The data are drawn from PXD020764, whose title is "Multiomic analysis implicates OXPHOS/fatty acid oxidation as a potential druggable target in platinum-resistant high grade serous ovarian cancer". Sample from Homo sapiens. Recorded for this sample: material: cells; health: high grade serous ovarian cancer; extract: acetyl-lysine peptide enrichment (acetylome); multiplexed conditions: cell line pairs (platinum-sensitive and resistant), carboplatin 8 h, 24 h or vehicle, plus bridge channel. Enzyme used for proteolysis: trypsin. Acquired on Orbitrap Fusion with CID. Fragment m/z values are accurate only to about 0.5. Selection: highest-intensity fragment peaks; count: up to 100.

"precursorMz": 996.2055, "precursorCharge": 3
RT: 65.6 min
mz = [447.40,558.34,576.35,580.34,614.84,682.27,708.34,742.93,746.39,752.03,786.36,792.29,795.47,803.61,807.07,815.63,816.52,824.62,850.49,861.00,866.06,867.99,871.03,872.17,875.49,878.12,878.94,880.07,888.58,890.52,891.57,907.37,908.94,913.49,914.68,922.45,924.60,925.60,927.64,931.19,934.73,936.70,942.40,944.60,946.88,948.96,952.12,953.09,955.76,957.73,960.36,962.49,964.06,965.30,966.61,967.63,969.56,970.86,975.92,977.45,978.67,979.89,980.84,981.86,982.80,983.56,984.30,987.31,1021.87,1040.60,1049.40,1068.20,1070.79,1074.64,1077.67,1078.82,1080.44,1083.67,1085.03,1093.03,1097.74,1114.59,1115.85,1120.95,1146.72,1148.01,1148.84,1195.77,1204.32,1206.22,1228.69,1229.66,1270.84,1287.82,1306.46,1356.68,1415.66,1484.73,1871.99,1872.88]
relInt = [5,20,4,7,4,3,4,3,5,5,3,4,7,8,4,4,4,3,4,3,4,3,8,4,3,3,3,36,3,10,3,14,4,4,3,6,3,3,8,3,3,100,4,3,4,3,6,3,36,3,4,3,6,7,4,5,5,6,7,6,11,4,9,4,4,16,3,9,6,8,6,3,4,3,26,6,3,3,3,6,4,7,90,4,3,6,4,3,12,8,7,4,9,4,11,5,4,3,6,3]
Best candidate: (+229.16)-HNVPDDGLPLQSQQLPQSGK(+42.01)EAK(+229.16) (near certain, 99%)
Mass error: +0.7 ppm; Matched intensity: 59%; Bonds covered: 16 of 22; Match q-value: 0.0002; From protein: Tuftelin-interacting protein 11 (TFIP11, Q9UBB9); Organism: Homo sapiens; Measured neutral mass: 2985.595 Da; Residues the ladder does not order: H1-V3, P4-D5, G7-L8, P9-L10, P16-Q17
Peak assignments: {"447.40": "y2", "558.34": "y3-H2O or y8^2+", "576.35": "y3", "580.34": "b3", "708.34": "b11^2+", "746.39": "y4", "752.03": "b12^2+", "792.29": "b5", "803.61": "y5", "850.49": "y13^2+", "880.07": "b14^2+", "890.52": "y6", "891.57": "y6 13C", "907.37": "b6", "936.70": "b15^2+", "955.76": "y15^2+", "1077.67": "b8", "1078.82": "b8 13C", "1115.85": "y8", "1204.32": "y20^2+", "1206.22": "b20^2+", "1228.69": "y9", "1229.66": "y9 13C", "1270.84": "b21^2+", "1287.82": "b10", "1306.46": "b22^2+", "1356.68": "y10", "1415.66": "b11", "1871.99": "b15", "1872.88": "b15 13C"}